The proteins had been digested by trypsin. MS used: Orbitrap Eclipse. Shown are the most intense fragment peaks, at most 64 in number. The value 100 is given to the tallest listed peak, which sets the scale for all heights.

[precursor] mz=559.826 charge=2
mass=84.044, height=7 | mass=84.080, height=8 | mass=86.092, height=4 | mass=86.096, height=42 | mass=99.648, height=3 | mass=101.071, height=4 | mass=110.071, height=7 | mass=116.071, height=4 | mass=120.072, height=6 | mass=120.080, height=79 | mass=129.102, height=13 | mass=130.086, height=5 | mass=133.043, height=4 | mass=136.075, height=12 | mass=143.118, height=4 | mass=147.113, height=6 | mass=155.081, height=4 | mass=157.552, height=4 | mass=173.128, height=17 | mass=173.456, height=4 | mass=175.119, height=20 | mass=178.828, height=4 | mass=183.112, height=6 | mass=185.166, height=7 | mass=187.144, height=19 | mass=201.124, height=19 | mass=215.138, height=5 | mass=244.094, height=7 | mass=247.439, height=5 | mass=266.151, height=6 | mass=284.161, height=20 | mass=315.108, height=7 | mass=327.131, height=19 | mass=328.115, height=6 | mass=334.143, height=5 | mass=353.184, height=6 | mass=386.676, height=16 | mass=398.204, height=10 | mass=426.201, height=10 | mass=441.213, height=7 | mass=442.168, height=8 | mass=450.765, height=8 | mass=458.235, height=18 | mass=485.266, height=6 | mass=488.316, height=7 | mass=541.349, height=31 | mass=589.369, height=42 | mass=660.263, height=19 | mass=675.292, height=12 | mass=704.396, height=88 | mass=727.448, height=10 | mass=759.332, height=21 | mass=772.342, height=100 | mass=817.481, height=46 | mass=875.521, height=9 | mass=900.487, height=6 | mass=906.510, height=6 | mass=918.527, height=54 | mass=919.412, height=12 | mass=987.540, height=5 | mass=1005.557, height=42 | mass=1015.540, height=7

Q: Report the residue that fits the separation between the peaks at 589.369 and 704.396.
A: gap=115.027; residue=aspartate (D); residue mass=115.027

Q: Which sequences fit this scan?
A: LSTLDTSILR [0.99]

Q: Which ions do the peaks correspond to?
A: 86.096 is imm. L/I, 173.128 is a2, 175.119 is y1, 183.112 is b2-H2O, 187.144 is int TL-CO, 201.124 is b2, 215.138 is int TL, 284.161 is b3-H2O, 450.765 is y8-H2O++, 488.316 is y4, 589.369 is y5, 704.396 is y6, 817.481 is y7, 918.527 is y8, 987.540 is y9-H2O, 1005.557 is y9
Looks chimeric with: FADPDNVFPGC[+57.0215]PGER/3 at m/z 559.92, with 334.143 is b3, 458.235 is y4, 660.263 is b6, 675.292 is y6, 759.332 is b7, 772.342 is y7, 919.412 is y8